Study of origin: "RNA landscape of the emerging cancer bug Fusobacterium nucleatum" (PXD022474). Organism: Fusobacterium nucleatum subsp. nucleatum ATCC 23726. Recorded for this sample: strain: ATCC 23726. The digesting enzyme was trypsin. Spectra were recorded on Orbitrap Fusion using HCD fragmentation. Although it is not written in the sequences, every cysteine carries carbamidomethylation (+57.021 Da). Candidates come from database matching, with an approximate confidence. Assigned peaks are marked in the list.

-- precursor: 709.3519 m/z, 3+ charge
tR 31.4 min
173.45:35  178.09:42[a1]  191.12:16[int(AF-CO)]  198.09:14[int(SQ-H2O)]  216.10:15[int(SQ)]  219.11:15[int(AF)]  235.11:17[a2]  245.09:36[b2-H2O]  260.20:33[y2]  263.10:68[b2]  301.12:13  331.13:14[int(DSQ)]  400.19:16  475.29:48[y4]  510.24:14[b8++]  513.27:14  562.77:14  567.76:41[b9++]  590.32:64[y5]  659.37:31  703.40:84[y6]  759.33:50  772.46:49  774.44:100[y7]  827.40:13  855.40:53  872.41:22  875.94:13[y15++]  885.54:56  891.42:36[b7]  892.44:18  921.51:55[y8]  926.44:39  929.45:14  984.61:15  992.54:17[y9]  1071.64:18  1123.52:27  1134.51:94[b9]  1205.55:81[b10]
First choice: [+42.0106]-YGITREEQDAFALDSQLK [0.70] or something unlisted [0.30]